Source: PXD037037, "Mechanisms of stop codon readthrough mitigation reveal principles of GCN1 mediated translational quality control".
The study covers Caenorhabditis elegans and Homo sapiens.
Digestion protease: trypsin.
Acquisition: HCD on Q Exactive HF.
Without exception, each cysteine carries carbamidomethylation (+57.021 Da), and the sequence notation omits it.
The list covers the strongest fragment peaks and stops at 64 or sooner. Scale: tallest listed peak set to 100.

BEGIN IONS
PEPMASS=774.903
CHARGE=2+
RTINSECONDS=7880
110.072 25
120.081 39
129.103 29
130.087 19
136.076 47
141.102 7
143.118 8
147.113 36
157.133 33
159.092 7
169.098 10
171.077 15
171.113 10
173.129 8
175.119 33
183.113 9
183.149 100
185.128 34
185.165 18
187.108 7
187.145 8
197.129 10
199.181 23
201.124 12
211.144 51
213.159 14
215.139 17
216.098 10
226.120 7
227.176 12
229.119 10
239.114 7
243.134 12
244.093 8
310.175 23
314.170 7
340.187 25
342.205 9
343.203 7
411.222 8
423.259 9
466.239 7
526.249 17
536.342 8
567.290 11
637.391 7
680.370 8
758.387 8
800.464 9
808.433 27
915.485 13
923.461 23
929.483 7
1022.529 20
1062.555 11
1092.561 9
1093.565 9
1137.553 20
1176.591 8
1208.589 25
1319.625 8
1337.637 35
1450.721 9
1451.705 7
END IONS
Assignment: LASTNFDYTLLYK
Confidence: near certain
Alternative assignments: n/a
Modified residues: none
Molecular formula: C73H109N15O22
Calculated mass: 1547.7872 Da
Matched intensity: 30%
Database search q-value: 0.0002
Measured neutral mass: 1547.791 Da
Assigned peaks: immonium Y at 136.076, immonium F at 120.081, y1+ at 147.113, b2+ at 185.128, a2+ at 157.133, y1-H2O+ at 129.103, y2+ at 310.175, y1-NH3+ at 130.087, y7+ at 915.485, y8+ at 1062.555, y6+ at 800.464, y3+ at 423.259, y9+ at 1176.591, y4+ at 536.342, y5+ at 637.391